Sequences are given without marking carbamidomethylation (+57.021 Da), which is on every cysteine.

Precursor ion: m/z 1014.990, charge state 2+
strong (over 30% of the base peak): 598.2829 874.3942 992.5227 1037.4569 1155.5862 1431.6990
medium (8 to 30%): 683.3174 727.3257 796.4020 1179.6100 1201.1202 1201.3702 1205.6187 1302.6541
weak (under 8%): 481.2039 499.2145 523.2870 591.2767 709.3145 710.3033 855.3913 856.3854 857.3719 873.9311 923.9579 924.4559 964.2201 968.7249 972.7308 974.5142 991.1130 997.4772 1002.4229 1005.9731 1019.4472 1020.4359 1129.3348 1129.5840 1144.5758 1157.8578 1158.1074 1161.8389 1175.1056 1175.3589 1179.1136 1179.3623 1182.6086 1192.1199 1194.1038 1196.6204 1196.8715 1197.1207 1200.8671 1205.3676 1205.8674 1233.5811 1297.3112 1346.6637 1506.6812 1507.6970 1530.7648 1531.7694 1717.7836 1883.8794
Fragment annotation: 481.2039: b(5)-H2O; 499.2145: b(5); 523.2870: y(5); 598.2829: b(6); 683.3174: y(6); 709.3145: b(7)-H2O; 710.3033: b(7)-NH3; 727.3257: b(7); 796.4020: y(7); 856.3854: b(8)-H2O; 857.3719: b(8)-NH3; 874.3942: b(8); 923.9579: y(16)²⁺; 924.4559: y(16)²⁺ 13C; 974.5142: y(9)-H2O; 992.5227: y(9); 1019.4472: b(9)-H2O; 1020.4359: b(9)-NH3; 1037.4569: b(9); 1155.5862: y(10); 1233.5811: b(11); 1302.6541: y(11); 1346.6637: b(12); 1431.6990: y(12); 1506.6812: b(13); 1507.6970: b(13) 13C; 1530.7648: y(13); 1531.7694: y(13) 13C; 1717.7836: b(16)-H2O
Best candidate: (pyro)-QATTNVEFYPVLCGTAFK (very strong, 99%)
Calculated monoisotopic mass: 2027.9663 Da; Intensity explained: 77%; Source protein: Elongation factor G (fusA, P68790); Protein positions: 246-263; Protein's organism: Staphylococcus aureus; Precursor neutral mass: 2027.965 Da

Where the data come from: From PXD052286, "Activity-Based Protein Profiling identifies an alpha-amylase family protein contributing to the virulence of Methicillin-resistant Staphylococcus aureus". The sample material stems from Staphylococcus aureus. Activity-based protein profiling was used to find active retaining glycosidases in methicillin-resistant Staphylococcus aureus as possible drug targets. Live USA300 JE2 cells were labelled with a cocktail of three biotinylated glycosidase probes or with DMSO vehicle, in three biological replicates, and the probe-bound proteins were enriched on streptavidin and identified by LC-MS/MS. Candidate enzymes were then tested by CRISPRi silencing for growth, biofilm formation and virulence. Experimental condition: strain: USA300 JE2; material: cells; medium: tryptic soy agar with 100 mM MgCl2; time: 24 h growth; extract: streptavidin enrichment of probe-labelled proteins. Protease used: trypsin. Spectra were recorded on LTQ Orbitrap using CID fragmentation.